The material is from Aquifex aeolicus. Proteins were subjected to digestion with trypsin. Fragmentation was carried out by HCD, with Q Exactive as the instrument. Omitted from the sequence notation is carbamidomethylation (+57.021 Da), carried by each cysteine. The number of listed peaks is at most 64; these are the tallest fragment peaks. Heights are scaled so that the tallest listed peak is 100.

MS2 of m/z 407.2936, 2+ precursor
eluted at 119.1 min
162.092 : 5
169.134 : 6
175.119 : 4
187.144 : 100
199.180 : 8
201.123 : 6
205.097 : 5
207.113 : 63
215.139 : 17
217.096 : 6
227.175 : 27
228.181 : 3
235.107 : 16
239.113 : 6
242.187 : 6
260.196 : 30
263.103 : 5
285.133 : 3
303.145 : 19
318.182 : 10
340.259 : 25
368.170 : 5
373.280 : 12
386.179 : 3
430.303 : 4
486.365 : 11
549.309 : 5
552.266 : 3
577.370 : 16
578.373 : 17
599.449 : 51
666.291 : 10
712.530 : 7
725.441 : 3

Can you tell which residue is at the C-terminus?
It is lysine (K).

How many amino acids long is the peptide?
It contains 7 residues.

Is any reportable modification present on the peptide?
Modifications to report: none.

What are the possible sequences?
TLLLLLK
Estimated confidence: 0.99
Not ruled out: none found

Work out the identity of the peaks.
{"y2+": 260.196, "y3+": 373.280, "y4+": 486.365, "y5+": 599.449, "y6+": 712.530, "b2+": 215.139, "y2-H2O+": 242.187, "a2+": 187.144, "int(LL-CO)": 199.180, "int(LL)": 227.175, "int(LLL)": 340.259, "int(LL) isotope": 228.181}

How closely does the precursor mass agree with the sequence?
Error -1.1 ppm vs. calculated m/z 407.2940.

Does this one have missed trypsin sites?
Zero.

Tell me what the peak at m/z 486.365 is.
m/z 486.365 represents y4+, namely the last 4 residues (LLLK), charge 1+.

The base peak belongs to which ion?
m/z 187.144 is a2+: the first 2 residues (TL), charge 1+, minus CO.